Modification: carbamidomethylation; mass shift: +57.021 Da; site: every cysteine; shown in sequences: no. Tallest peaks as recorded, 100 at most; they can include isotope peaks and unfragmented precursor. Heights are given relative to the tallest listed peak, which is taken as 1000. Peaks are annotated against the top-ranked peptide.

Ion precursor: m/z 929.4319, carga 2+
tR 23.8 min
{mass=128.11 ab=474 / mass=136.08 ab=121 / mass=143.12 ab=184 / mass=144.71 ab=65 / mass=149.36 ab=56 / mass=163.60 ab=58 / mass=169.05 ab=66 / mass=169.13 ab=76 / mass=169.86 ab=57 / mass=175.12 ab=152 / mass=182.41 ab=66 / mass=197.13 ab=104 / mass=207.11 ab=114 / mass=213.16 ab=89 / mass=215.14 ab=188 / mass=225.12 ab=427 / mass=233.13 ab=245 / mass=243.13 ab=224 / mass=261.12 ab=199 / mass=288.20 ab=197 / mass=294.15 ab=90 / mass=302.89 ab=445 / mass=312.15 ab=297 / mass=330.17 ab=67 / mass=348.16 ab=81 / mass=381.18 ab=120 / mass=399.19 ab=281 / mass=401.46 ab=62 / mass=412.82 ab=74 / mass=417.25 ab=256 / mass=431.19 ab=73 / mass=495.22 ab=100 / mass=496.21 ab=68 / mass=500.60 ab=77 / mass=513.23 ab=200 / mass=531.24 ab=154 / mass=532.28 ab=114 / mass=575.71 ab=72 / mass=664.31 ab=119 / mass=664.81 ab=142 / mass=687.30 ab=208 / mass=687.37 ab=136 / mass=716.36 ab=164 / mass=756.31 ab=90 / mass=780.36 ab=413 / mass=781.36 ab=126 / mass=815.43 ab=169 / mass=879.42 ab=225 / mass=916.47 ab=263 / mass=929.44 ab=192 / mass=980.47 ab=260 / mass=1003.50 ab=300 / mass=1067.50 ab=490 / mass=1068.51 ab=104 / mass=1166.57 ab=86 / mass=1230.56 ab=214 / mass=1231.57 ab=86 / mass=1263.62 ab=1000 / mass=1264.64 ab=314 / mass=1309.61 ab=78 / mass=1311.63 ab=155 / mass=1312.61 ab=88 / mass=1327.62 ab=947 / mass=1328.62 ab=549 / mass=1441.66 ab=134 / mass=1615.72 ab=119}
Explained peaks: 175.12 is y1+ +R, 288.20 is y2+ +L, 417.25 is y3+ +E, 532.28 is y4+ +D, 780.36 is y6+ +TM[Oxidation], 879.42 is y7+ +V, 980.47 is y8+ +T, 1067.50 is y9+ +S, 1230.56 is y10+ +Y, 1327.62 is y11+ +P, 664.31 is y11++, 1441.66 is y12+ +N, 1615.72 is y14+ +SS, 243.13 is b2+ +[Acetyl]-IS, 330.17 is b3+ +S, 531.24 is b5+ +SN, 716.36 is y6-CH4SO+, 815.43 is y7-CH4SO+, 916.47 is y8-CH4SO+, 1003.50 is y9-CH4SO+, 1166.57 is y10-CH4SO+, 1263.62 is y11-CH4SO+, 1309.61 is y11-H2O+, 225.12 is b2-H2O+, 312.15 is b3-H2O+, 399.19 is b4-H2O+, 513.23 is b5-H2O+, 128.11 is a1+, 215.14 is a2+, 233.13 is int(PY-CO), 261.12 is int(PY), 348.16 is int(PYS), 136.08 is immonium Y, 664.81 is y11++ isotope, 781.36 is y6+ isotope, 1068.51 is y9+ isotope, 1231.57 is y10+ isotope, 1264.64 is y11-CH4SO+ isotope, 1328.62 is y11+ isotope
Best hit: [Acetyl]-ISSSNPYSTVTM[Oxidation]DELR (0.90)
PTMs: acetylation on the N-terminus and oxidation on M12 | Monoisotopic mass: 1856.8462 Da | Mass error: +1.6 ppm | Intensity explained: 77% | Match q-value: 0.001 | Measured neutral mass: 1856.849 Da | Residues whose order the peaks leave open: I1-S2, T11-M12

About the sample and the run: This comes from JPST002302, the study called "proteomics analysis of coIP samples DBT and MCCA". In terms of species, the sample is from Mus musculus. Recorded for this sample: treatment: IgG control pull-down. The digestion used trypsin. Measured on Q Exactive (HCD).